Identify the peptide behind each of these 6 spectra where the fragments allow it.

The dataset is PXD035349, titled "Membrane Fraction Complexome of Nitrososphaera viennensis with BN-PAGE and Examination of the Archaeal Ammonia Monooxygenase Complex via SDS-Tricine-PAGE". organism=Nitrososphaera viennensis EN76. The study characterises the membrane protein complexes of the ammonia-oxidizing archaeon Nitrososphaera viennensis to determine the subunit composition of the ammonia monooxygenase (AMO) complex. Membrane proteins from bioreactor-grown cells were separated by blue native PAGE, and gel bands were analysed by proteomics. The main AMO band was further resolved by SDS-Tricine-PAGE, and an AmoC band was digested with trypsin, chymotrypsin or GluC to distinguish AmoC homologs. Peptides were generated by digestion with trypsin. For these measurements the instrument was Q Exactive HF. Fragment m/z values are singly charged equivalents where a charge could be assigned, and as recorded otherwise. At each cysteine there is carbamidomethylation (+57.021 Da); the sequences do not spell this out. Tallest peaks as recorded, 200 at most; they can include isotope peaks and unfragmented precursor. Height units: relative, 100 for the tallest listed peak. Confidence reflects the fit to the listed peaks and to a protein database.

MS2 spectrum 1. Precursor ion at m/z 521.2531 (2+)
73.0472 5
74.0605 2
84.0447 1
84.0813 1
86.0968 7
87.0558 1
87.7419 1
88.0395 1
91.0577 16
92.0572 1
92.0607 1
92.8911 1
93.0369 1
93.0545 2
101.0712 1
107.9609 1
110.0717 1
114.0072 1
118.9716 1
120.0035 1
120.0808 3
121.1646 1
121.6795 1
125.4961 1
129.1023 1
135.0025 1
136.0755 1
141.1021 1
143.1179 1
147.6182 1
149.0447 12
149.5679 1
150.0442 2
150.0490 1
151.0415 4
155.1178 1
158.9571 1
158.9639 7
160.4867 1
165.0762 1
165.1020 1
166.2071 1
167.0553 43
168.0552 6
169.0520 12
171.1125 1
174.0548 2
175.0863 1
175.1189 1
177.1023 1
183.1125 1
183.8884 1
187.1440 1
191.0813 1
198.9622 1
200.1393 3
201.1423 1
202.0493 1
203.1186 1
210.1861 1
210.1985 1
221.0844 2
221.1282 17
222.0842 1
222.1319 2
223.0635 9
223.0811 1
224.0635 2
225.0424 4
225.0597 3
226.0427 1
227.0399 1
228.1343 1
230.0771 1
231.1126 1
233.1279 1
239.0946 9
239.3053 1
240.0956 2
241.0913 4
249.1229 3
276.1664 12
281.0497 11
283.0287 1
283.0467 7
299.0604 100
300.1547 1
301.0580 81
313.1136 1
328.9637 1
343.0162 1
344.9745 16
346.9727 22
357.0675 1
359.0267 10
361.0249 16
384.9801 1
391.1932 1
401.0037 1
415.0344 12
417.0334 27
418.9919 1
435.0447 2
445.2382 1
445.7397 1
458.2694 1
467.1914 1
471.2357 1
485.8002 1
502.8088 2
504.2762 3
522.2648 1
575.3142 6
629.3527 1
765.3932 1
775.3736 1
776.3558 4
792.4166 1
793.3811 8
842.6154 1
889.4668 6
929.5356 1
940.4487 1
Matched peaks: 175.1189 is y1 +R, 276.1664 is y2 +T, 391.1932 is y3 +D, 504.2762 is y4 +L, 575.3142 is y5 +A, 793.3811 is y6 +W[Dioxidation], 940.4487 is y7 +F, 249.1229 is b2 +TF, 467.1914 is b3 +W[Dioxidation], 775.3736 is y6-H2O, 776.3558 is y6-NH3, 231.1126 is b2-H2O, 74.0605 is a1, 221.1282 is a2, 86.0968 is immonium L/I, 88.0395 is immonium D, 120.0808 is immonium F, 222.1319 is a2 13C
Proposed peptide: TFW[Dioxidation]ALDTR
Estimated confidence: 40%
Alternative assignments: none close
Precursor neutral mass: 1040.492 Da

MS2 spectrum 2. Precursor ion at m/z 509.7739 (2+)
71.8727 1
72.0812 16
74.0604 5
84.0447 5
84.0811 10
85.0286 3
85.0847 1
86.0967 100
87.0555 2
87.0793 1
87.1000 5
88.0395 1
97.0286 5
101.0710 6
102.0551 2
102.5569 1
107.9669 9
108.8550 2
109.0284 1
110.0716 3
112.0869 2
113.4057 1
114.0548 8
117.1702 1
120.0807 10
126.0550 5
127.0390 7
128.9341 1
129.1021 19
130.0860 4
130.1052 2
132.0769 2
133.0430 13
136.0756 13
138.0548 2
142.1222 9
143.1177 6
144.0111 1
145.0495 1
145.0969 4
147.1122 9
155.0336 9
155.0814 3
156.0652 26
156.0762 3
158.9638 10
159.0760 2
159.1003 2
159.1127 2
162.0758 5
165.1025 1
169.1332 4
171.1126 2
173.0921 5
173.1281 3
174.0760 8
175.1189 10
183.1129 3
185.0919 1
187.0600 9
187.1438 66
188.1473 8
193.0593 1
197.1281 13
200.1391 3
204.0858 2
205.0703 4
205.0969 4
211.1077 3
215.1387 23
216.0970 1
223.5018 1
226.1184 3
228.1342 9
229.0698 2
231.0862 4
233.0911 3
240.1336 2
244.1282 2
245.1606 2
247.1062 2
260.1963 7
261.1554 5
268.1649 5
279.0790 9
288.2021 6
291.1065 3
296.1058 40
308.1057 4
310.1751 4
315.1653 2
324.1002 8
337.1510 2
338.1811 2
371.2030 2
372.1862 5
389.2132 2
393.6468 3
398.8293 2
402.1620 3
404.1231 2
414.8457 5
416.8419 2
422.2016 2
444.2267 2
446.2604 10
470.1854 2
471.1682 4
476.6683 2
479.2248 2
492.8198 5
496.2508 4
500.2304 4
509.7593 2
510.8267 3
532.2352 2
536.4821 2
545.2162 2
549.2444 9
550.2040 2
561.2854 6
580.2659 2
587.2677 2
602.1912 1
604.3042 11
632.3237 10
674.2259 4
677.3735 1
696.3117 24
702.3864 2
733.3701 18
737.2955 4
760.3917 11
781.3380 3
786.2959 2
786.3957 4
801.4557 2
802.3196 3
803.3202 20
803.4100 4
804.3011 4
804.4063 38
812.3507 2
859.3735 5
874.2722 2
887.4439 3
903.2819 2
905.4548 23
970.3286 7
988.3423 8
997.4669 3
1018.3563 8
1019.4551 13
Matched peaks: 147.1122 is y1 +K, 260.1963 is y2 +L, 446.2604 is y4 +GE, 561.2854 is y5 +D, 632.3237 is y6 +A, 733.3701 is y7 +T, 804.4063 is y8 +A, 905.4548 is y9 +T, 215.1387 is b2 +IT, 129.1021 is y1-H2O, 130.0860 is y1-NH3, 786.3957 is y8-H2O, 887.4439 is y9-H2O, 444.2267 is y9-H2O++, 197.1281 is b2-H2O, 268.1649 is b3-H2O, 187.1438 is a2, 226.1184 is internal-ATA-H2O, 244.1282 is internal-ATA, 74.0604 is immonium T, 84.0447 is immonium E-H2O, 84.0811 is immonium K-NH3, 86.0967 is immonium L/I, 88.0395 is immonium D, 102.0551 is immonium E, 85.0847 is immonium K-NH3 13C, 87.1000 is immonium L/I 13C, 130.1052 is y1-H2O 13C, 188.1473 is a2 13C
Proposed peptide: ITATADGELK
Estimated confidence: 99%
Alternative assignments: none close
Monoisotopic mass: 1017.5342 Da | Share of listed intensity explained: 40% | Backbone bonds with an ion: 8 of 9 | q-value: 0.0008 | Source protein: PEFG-CTERM sorting domain-containing protein (NVIE_013530, A0A060HPV9) | Location: 167-176 | Precursor neutral mass: 1017.533 Da | Cleavage: one end was not made by the enzyme

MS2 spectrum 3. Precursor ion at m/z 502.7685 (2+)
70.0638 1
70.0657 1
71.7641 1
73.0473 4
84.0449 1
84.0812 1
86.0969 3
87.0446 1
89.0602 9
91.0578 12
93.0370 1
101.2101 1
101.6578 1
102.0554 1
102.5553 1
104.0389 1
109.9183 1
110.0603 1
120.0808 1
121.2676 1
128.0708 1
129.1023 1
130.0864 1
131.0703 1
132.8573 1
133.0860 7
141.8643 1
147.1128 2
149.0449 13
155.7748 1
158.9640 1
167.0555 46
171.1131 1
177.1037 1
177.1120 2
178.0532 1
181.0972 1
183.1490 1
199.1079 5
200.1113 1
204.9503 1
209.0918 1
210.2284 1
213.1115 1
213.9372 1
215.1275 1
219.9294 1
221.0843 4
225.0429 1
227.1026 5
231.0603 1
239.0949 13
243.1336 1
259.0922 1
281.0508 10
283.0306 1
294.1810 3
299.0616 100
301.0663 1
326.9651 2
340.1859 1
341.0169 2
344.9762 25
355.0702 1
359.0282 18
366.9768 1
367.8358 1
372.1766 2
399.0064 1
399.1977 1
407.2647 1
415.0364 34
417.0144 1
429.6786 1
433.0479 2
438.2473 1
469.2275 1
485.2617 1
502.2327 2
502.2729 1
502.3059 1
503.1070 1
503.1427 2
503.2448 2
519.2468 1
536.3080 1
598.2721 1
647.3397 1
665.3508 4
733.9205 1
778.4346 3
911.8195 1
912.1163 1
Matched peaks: 147.1128 is y1 +K, 294.1810 is y2 +F, 407.2647 is y3 +L, 536.3080 is y4 +E, 665.3508 is y5 +E, 778.4346 is y6 +I, 227.1026 is b2 +[Delta:H(2)C(2)]-EA, 340.1859 is b3 +I, 469.2275 is b4 +E, 598.2721 is b5 +E, 129.1023 is y1-H2O, 130.0864 is y1-NH3, 647.3397 is y5-H2O, 209.0918 is b2-H2O, 128.0708 is a1, 199.1079 is a2, 84.0449 is immonium E-H2O, 84.0812 is immonium K-NH3, 86.0969 is immonium L/I, 102.0554 is immonium E, 120.0808 is immonium F, 200.1113 is a2 13C
Proposed peptide: [Delta:H(2)C(2)]-EAIEELFK
Estimated confidence: 40%
Alternative assignments: none close
Precursor neutral mass: 1003.522 Da

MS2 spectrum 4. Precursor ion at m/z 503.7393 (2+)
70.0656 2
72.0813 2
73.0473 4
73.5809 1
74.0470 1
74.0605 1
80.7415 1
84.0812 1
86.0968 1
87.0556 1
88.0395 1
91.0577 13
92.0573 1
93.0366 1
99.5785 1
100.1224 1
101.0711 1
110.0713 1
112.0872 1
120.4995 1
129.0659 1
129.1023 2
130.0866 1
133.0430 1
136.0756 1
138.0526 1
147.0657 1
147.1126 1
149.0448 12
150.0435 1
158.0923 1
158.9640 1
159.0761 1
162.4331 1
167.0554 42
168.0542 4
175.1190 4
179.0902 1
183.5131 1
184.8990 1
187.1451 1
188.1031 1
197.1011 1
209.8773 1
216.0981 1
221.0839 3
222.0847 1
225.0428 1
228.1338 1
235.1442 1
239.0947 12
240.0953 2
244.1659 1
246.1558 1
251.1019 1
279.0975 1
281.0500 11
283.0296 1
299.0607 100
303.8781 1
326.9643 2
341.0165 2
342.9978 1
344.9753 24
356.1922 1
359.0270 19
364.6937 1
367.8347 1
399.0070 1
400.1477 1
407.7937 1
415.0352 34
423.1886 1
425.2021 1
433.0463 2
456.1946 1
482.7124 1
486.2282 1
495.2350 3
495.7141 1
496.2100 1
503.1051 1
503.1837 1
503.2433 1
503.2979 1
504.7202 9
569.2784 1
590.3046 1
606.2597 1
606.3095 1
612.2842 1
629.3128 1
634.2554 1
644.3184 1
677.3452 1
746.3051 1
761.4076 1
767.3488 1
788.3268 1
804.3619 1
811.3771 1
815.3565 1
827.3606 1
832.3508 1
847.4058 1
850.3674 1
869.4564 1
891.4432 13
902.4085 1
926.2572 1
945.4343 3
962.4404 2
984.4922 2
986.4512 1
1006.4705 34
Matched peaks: none made
Proposed peptide: no peptide assigned
Precursor neutral mass: 1005.464 Da

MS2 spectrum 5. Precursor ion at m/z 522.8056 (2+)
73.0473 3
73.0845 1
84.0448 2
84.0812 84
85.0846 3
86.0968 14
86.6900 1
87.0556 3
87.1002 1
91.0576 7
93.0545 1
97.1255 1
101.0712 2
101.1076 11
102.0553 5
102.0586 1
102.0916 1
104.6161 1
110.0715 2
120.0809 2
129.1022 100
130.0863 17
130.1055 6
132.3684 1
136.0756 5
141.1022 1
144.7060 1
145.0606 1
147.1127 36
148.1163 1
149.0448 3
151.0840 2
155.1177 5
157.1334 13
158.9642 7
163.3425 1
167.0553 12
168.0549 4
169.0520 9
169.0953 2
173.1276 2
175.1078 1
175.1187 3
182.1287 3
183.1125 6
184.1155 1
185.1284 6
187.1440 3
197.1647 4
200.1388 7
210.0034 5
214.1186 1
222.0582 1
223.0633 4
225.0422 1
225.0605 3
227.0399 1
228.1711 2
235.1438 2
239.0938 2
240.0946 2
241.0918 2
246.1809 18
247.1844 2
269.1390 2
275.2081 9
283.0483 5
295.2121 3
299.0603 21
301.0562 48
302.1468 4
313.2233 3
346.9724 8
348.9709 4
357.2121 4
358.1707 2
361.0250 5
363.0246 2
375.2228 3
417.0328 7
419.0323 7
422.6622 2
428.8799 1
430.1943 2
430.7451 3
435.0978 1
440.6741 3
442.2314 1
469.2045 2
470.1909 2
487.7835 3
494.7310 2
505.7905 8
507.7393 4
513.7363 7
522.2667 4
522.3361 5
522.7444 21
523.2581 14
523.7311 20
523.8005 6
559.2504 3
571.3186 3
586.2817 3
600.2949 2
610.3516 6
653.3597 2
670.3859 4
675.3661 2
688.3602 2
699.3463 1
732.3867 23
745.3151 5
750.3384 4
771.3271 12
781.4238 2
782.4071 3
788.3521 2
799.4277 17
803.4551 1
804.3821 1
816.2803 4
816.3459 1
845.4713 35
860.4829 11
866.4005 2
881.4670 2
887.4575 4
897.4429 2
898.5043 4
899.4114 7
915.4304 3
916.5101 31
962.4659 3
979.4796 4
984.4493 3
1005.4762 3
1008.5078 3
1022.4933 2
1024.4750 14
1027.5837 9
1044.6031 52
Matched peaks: 147.1127 is y1 +K, 246.1809 is y2 +V, 375.2228 is y3 +E, 675.3661 is y6 +SNV, 732.3867 is y7 +G, 845.4713 is y8 +L, 916.5101 is y9 +A, 200.1388 is b2 +KA, 313.2233 is b3 +L, 571.3186 is b6 +GSN, 670.3859 is b7 +V, 799.4277 is b8 +E, 898.5043 is b9 +V, 129.1022 is y1-H2O, 130.0863 is y1-NH3, 228.1711 is y2-H2O, 357.2121 is y3-H2O, 182.1287 is b2-H2O, 183.1125 is b2-NH3, 295.2121 is b3-H2O, 653.3597 is b7-NH3, 781.4238 is b8-H2O, 782.4071 is b8-NH3, 881.4670 is b9-NH3, 101.1076 is a1, 1044.6031 is prec, 358.1707 is internal-GSNV, 430.1943 is internal-SNVE, 442.2314 is internal-NVEV, 84.0448 is immonium E-H2O, 84.0812 is immonium K-NH3, 86.0968 is immonium L/I, 87.0556 is immonium N, 102.0553 is immonium E, 85.0846 is immonium K-NH3 13C, 87.1002 is immonium L/I 13C, 130.1055 is y1-H2O 13C, 148.1163 is y1 13C, 184.1155 is b2-NH3 13C, 247.1844 is y2 13C
Proposed peptide: KALGSNVEVK
Estimated confidence: 99%
Alternative assignments: none close
Monoisotopic mass: 1043.5975 Da | Share of listed intensity explained: 52% | Backbone bonds with an ion: 8 of 9 | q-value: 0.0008 | Source protein: ABC uptake transporter, substrate-binding protein (NVIE_024150, A0A060HND3) | Location: 78-87 | Precursor neutral mass: 1043.597 Da | Cleavage: one end was not made by the enzyme

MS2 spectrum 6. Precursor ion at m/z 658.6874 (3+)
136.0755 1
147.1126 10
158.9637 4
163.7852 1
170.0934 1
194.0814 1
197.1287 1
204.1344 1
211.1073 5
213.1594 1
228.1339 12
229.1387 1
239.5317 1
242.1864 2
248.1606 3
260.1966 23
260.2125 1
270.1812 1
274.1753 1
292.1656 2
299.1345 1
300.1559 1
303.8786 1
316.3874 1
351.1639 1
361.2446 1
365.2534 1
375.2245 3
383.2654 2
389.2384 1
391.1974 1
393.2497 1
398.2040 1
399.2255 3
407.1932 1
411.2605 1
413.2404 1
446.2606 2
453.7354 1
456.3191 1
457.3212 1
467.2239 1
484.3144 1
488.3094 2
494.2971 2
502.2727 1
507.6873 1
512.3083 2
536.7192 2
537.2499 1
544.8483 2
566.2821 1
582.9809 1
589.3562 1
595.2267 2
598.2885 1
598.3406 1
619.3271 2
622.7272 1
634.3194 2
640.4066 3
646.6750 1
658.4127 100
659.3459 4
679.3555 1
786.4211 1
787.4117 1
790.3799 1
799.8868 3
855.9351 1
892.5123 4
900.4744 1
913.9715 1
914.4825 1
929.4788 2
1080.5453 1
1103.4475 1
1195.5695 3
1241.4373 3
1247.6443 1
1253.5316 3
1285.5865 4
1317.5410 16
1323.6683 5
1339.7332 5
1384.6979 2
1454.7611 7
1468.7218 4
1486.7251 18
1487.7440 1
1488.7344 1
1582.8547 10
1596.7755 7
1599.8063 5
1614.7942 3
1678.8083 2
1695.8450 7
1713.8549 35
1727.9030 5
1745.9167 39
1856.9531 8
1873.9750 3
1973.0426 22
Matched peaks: 147.1126 is y1 +K, 260.1966 is y2 +I, 375.2245 is y3 +D, 488.3094 is y4 +L, 589.3562 is y5 +T, 1339.7332 is y11, 1454.7611 is y12 +D, 1582.8547 is y13 +K, 1745.9167 is y14 +Y, 1873.9750 is y15 +Q, 228.1339 is b2 +VQ, 391.1974 is b3 +Y, 634.3194 is b5 +KD, 1247.6443 is b10, 1384.6979 is b11 +H, 1713.8549 is b14 +TLD, 913.9715 is b15++ +I, 242.1864 is y2-H2O, 1727.9030 is y14-H2O, 1856.9531 is y15-NH3, 211.1073 is b2-NH3, 1468.7218 is b12-NH3, 1695.8450 is b14-H2O, 1973.0426 is prec, 292.1656 is internal-YK, 407.1932 is internal-YKD, 467.2239 is internal-HTLD, 136.0755 is immonium Y, 229.1387 is b2 13C
Proposed peptide: VQYKDSLREQHTLDIK picked at isotope +1
Estimated confidence: 99%
Alternative assignments: none close
Monoisotopic mass: 1972.0378 Da | Share of listed intensity explained: 46% | Backbone bonds with an ion: 11 of 15 | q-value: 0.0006 | Source protein: CARDB domain-containing protein (NVIE_028570, A0A060HUM0) | Location: 493-508 | Precursor neutral mass: 1973.040 Da (M+1 peak)